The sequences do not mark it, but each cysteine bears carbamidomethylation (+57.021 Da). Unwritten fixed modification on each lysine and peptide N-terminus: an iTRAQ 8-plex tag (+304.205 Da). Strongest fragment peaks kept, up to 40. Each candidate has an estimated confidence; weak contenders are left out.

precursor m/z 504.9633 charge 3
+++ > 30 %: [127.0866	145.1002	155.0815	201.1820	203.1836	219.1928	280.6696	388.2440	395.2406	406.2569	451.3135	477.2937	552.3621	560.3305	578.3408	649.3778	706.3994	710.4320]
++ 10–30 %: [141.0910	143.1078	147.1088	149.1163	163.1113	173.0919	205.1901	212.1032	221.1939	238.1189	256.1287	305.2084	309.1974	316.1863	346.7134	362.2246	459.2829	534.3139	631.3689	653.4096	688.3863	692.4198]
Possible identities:
1. TATAGPGTTK | 0.99
Elemental formula: C51[13C]14H113N17[15N]2O21
Monoisotopic mass: 1511.8769 Da
Bond coverage: 9 of 9
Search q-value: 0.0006
Organism: Capra hircus
Annotation: 127.0866 int(GP-CO), 155.0815 int(GP), 173.0919 int(AT), 212.1032 int(GPG), 238.1189 int(PGT-H2O), 256.1287 int(PGT), 305.2084 whole tag, 346.7134 y4-H2O(2+), 395.2406 y5-H2O(2+), 406.2569 b1, 451.3135 y1, 459.2829 b2-H2O, 477.2937 b2, 552.3621 y2, 560.3305 b3-H2O, 578.3408 b3, 631.3689 b4-H2O, 649.3778 b4, 653.4096 y3, 688.3863 b5-H2O, 692.4198 y4-H2O, 706.3994 b5, 710.4320 y4

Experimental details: This sample is of Capra hircus origin. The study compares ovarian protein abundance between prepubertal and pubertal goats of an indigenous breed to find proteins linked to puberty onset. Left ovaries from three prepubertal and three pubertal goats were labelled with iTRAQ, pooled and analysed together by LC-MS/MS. The sample: strain: Anhui white goat; material: ovary; itraq mix: prepubertal and pubertal ovaries. The proteins were cleaved with trypsin. Data acquired on Q Exactive HF.